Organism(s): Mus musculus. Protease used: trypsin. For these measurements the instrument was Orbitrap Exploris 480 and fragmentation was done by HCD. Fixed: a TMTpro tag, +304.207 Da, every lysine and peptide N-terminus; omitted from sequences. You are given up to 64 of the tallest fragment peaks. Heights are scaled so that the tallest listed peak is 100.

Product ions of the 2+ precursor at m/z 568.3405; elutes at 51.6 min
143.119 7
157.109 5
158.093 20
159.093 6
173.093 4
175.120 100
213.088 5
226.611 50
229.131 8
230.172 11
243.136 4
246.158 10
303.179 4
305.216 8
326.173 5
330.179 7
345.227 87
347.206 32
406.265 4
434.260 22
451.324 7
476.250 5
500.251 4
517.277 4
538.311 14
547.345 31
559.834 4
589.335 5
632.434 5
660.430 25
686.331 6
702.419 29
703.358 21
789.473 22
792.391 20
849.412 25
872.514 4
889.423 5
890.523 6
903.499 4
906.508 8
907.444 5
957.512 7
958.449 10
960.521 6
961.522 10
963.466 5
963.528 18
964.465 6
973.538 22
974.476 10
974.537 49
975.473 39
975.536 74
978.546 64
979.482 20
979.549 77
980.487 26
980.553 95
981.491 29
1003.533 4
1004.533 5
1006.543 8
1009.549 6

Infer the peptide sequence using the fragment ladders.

Precursor record: m/z 568.3405 | charge 2+ | neutral mass 1134.666 Da.

From a start of water plus a proton (19.018), the y ions read from the C-terminal end:
y1 175.120: +156.102 = R
y2 246.158: +71.038 = A
y3 347.206: +101.048 = T
y4 476.250: +129.044 = E
y5 589.335: +113.085 = L/I
y6 702.419: +113.084 = L/I
Last y ion to whole peptide (MH+): 433.25 = E with the terminal +304.21

b ions in order from the N-terminus, measured from a proton (1.007):
b1 434.260: +433.253 = E with the terminal +304.21
b2 547.345: +113.085 = L/I
b3 660.430: +113.085 = L/I
b4 789.473: +129.043 = E
b5 890.523: +101.050 = T
Last b -> MH+ - H2O (whole peptide): 227.14 = a gap consistent with A + R, or L/I + N, or Q + V

The match is the peptide ELLETAR. Its calculated mass is 1134.657 Da. The ladders do not distinguish L from I.

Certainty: 0.99
Ion assignments: y1-H2O at 157.109 | y1-NH3 at 158.093 | y1 at 175.120 | y2-NH3 at 229.131 | y2 at 246.158 | whole tag at 305.216 | y3-NH3 at 330.179 | y3 at 347.206 | a1 at 406.265 | b1 at 434.260 | y4 at 476.250 | b2 at 547.345 | y5 at 589.335 | a3 at 632.434 | b3 at 660.430 | y6 at 702.419 | b4 at 789.473 | b5-H2O at 872.514 | b5 at 890.523